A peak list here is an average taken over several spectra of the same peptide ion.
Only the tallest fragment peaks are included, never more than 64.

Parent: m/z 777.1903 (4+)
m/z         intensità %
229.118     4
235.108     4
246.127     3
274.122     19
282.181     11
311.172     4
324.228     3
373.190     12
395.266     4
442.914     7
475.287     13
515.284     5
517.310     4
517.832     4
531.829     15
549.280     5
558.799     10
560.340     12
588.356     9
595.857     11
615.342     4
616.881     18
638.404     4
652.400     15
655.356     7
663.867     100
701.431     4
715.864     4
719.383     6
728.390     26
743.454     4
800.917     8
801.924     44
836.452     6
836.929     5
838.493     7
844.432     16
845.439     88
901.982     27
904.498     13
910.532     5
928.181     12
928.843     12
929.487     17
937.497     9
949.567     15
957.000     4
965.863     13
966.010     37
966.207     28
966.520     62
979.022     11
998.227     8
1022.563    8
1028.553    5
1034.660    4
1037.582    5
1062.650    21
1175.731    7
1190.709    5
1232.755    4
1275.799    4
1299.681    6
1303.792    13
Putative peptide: LPLALRPGMLIGALSFEPLSGPAVRPYNR - firm, 99%
Matched intensity: 73%; Organism: Escherichia coli; Residues whose order the peaks leave open: P2-L3, L5-M9, G21-R25, P26-R29
Marked peaks: 235.11 internal-SF, 282.18 internal-PLA, 324.23 b3, 395.27 b4, 442.91 y12^3+, 475.29 b9^2+, 515.28 y9^2+, 531.83 b10^2+, 549.28 y4, 558.80 y10^2+, 615.34 y11^2+, 616.88 b12^2+, 652.40 b13^2+, 655.36 y12-17^2+, 663.87 y12^2+, 719.38 y13-18^2+, 728.39 y13^2+, 743.45 b15-18^2+, 801.92 y14^2+, 836.93 y15-17^2+, 845.44 y15^2+, 901.98 y16^2+, 904.50 y25^3+, 928.18 y26^3+, 937.50 y17^2+, 949.57 b9, 957.00 y18-18^2+, 966.01 y18^2+, 966.52 y18^2+ isotope, 998.23 y28^3+, 1022.56 y19^2+, 1034.66 a10, 1062.65 b10, 1175.73 b11, 1232.76 b12, 1275.80 a13, 1303.79 b13

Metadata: This one is from Escherichia coli. Fragmented using HCD.